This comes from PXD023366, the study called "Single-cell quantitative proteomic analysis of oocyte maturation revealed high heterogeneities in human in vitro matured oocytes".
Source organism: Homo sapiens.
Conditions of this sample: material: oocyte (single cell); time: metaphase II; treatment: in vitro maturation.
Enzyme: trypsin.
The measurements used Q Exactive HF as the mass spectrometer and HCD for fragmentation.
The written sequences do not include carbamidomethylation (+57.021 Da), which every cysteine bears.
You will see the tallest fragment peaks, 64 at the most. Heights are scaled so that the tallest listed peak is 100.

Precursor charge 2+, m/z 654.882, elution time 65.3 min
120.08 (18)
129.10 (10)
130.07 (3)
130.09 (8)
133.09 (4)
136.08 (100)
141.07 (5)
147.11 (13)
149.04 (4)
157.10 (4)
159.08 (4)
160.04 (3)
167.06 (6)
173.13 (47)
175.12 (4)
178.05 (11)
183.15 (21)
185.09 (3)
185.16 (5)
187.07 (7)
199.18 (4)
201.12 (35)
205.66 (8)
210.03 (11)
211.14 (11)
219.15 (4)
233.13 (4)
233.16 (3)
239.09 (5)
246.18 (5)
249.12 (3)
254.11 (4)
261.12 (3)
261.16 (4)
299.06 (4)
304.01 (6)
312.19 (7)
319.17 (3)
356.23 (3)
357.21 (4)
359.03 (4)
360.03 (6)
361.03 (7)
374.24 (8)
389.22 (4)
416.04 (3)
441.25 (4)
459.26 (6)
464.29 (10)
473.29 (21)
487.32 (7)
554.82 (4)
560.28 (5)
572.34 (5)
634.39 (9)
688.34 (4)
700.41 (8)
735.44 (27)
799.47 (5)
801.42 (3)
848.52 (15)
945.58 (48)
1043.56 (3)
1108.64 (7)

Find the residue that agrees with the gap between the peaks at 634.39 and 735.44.
The difference is 101.05, which corresponds to threonine (T), residue mass 101.05.

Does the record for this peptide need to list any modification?
No reportable modification.

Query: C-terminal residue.
Lysine (K).

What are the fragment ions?
147.11  y1 +K
246.18  y2 +V
374.24  y3 +Q
487.32  y4 +I
634.39  y5 +F
735.44  y6 +T
848.52  y7 +L
945.58  y8 +P
473.29  y8²⁺
1108.64  y9 +Y
554.82  y9²⁺
201.12  b2 +SL
129.10  y1-H2O
130.09  y1-NH3
356.23  y3-H2O
357.21  y3-NH3
464.29  y8-H2O²⁺
173.13  a2
183.15  int. PL-CO
211.14  int. PL
233.13  int. YP-CO
233.16  int. FI-CO
249.12  int. TF
261.12  int. YP
261.16  int. FI
312.19  int. PLT
389.22  int. FIQ
459.26  int. PLTF
572.34  int. PLTFI
700.41  int. PLTFIQ
120.08  immonium F
136.08  immonium Y

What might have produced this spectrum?
SLYPLTFIQVK
Chance of being right: 99%

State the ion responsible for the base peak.
mz=136.08; ion=immonium Y; description=the immonium ion of tyrosine

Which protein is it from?
Beta-galactosidase (GLB1, P16278), residues 400 to 410.

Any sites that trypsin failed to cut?
Missed cleavages: none.